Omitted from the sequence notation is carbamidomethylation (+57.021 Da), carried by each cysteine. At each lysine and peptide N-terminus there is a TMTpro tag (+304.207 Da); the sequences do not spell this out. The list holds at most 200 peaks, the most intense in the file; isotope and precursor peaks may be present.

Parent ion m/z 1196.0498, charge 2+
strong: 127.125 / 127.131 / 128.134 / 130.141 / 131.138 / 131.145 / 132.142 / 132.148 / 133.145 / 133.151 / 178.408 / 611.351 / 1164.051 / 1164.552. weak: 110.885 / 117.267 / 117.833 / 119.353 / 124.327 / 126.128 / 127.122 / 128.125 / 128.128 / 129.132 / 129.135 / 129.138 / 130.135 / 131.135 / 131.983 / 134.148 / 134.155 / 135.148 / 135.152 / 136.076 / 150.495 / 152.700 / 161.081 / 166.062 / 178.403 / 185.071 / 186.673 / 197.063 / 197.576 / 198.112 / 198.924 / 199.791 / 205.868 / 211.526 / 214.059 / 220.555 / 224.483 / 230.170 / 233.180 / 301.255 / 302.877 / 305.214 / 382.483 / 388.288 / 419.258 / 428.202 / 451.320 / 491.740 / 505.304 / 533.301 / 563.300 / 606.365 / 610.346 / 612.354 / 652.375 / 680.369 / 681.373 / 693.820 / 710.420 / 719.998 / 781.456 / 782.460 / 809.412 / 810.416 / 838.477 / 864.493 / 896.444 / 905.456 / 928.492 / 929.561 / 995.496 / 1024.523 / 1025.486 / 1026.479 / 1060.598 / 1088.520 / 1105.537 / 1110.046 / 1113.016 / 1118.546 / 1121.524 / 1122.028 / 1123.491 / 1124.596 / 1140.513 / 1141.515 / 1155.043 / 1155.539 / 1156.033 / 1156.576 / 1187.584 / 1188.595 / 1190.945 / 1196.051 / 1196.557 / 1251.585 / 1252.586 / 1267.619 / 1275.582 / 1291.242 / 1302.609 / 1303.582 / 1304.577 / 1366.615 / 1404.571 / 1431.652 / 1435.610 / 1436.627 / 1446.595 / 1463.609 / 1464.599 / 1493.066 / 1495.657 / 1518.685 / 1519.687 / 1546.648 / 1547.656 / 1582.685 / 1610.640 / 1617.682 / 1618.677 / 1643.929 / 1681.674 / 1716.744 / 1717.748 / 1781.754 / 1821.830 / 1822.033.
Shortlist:
1) NNFESEDYCM[Oxidation]AVCK (confidence 0.99)
Formula: C88[13C]14H157N21[15N]4O34S3 | Theoretical neutral mass: 2390.0838 Da | Mass error: +0.5 ppm | Bond coverage: 13 of 13 | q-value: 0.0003 | Source protein: Amyloid beta precursor like protein 2 (APLP2, Q06481) | Location: 348-361 | Organism: Homo sapiens | Precursor neutral mass: 2390.085 Da | Residues whose order the peaks leave open: none
Marked peaks:
- y1, 451.320
- y2, 611.351
- y3, 710.420
- y4, 781.456
- y5, 928.492
- y6, 1088.520
- y7, 1251.585
- y8, 1366.615
- y9, 1495.657
- y10, 1582.685
- b1, 419.258
- b2, 533.301
- b3, 680.369
- b4, 809.412
- b5, 896.444
- b6, 1025.486
- b7, 1140.513
- b8, 1303.582
- b9, 1463.609
- b10, 1610.640
- b11, 1681.674
- y5-CH4SO, 864.493
- y6-CH4SO, 1024.523
- y7-CH4SO, 1187.584
- y8-CH4SO, 1302.609
- y9-CH4SO, 1431.652
- y10-CH4SO, 1518.685
- b7-NH3, 1123.491
- b10-CH4SO, 1546.648
- b11-CH4SO, 1617.682
- b12-CH4SO, 1716.744
- a2, 505.304
- a3, 652.375
- a8, 1275.582
- a9, 1435.610
- prec-CH4SO 2+, 1164.051
- prec 2+, 1196.051
- Imm-Y, 136.076
- cleaved tag, 305.214
- reporter ion, 126.128
- reporter ion, 127.122
- reporter ion, 127.125
- reporter ion, 127.131
- reporter ion, 128.125
- reporter ion, 128.128
- reporter ion, 128.134
- reporter ion, 129.132
- reporter ion, 129.135
- reporter ion, 129.138
- reporter ion, 130.135
- reporter ion, 130.141
- reporter ion, 131.135
- reporter ion, 131.138
- reporter ion, 131.145
- reporter ion, 132.142
- reporter ion, 132.148
- reporter ion, 133.145
- reporter ion, 133.151
- reporter ion, 134.148
- reporter ion, 134.155
- reporter ion, 135.148
- reporter ion, 135.152
- y2 isotope, 612.354
- b3 isotope, 681.373
- y4 isotope, 782.460
- b4 isotope, 810.416
- b7 isotope, 1141.515
- prec-CH4SO 2+ isotope, 1164.552
- y7-CH4SO isotope, 1188.595
- prec 2+ isotope, 1196.557
- y7 isotope, 1252.586
- b8 isotope, 1304.577
- b9 isotope, 1464.599
- y10-CH4SO isotope, 1519.687
- b10-CH4SO isotope, 1547.656
- b11-CH4SO isotope, 1618.677
- b12-CH4SO isotope, 1717.748

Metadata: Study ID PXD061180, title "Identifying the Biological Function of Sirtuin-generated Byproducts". Organism of origin: Homo sapiens. The sample: strain: HCT116; material: cell lysate; extract: soluble fraction after 48-58 °C heat gradient; multiplexed treatments: water control, O-acetyl-ADP-ribose, ADP-ribose, nicotinamide, NAD, AMP (1 mM each). Cleaved with trypsin. Instrument: Orbitrap Fusion Lumos; fragmentation: HCD.